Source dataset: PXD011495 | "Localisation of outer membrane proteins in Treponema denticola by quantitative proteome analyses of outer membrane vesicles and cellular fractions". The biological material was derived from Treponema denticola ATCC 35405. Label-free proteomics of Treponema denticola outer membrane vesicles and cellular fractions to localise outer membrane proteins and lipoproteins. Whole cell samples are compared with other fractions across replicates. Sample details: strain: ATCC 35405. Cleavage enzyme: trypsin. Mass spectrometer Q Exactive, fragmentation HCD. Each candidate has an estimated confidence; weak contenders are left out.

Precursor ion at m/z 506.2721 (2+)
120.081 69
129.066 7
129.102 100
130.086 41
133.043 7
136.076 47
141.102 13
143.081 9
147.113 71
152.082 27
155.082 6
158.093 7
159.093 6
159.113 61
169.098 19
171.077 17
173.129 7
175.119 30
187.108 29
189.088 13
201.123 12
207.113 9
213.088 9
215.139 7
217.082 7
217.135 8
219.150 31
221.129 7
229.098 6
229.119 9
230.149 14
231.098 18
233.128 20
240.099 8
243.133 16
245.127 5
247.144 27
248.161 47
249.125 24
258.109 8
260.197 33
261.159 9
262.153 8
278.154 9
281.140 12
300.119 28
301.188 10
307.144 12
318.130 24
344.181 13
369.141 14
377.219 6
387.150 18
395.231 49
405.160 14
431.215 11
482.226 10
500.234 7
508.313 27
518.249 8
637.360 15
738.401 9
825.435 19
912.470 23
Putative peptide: VSSTELFTK (confidence 99%)
Mods: none
Elemental formula: C45H74N10O16
Precursor error: +1.2 ppm
Bonds covered: 8 of 8
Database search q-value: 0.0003
Order taken from the database: none
Ion assignments:
- y1-H2O, 129.102
- y1, 147.113
- imm. F, 120.081
- a2, 159.113
- y3, 395.231
- y2, 248.161
- y1-NH3, 130.086
- b2, 187.108
- int. STE-H2O, 300.119
- y4, 508.313
- int. STE, 318.130
- y8, 912.470
- y7, 825.435
- b2-H2O, 169.098
- y5, 637.360
- int. SSTE, 405.160
- y2-H2O, 230.149
- int. TEL, 344.181
- int. STEL, 431.215
- y6, 738.401
- y3-H2O, 377.219